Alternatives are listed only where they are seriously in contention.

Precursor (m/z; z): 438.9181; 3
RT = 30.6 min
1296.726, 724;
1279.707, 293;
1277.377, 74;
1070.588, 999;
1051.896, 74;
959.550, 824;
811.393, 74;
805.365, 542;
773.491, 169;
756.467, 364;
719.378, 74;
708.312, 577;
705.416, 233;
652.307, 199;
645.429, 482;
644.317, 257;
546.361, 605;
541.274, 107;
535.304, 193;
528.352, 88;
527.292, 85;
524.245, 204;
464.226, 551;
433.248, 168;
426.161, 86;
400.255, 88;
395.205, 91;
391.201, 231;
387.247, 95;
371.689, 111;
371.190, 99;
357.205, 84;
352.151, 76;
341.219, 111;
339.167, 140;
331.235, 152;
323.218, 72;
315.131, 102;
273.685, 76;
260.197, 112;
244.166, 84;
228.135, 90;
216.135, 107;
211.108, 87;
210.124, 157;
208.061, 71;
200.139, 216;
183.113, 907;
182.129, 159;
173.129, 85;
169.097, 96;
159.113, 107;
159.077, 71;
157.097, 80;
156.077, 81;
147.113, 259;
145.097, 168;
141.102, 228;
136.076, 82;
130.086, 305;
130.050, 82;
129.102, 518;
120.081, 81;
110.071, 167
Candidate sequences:
1. QVQGEQVSKALK [0.99]
Modifications: none | Explained intensity: 49% | Bonds covered: 8 of 11 | Source protein: Glutathione-specific gamma-glutamylcyclotransferase 1 (CHAC1, Q9BUX1) | Protein positions: 98-109 | Protein's organism: Homo sapiens | Residues the ladder does not order: Q1-V2, G4-E5, S8-K9
Annotated peaks:
- y1-H2O, 129.10
- y1-NH3, 130.09
- y1, 147.11
- a2, 200.14
- b2-H2O, 210.12
- b2-NH3, 211.11
- SK internal, 216.14
- b2, 228.14
- y2, 260.20
- y5^2, 273.69
- QGE internal, 315.13
- y6^2, 323.22
- y3, 331.24
- b3-NH3, 339.17
- y7^2, 387.25
- b4-H2O, 395.21
- SKAL internal, 400.26
- b5-H2O, 524.25
- y5-H2O, 528.35
- y10-H2O^2, 535.30
- y5, 546.36
- y6, 645.43
- b6-H2O, 652.31
- y7-NH3, 756.47
- y7, 773.49
- y9, 959.55
- y10-NH3, 1070.59

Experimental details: Species sampled: Homo sapiens. Conditions of this sample: material: primary tumor tissue (colon); clinical group: colorectal adenocarcinoma; extract: HLA class I peptides (W6/32 immunoprecipitation). No protease step here; the peptides were measured undigested. Acquisition was done on Orbitrap Ascend.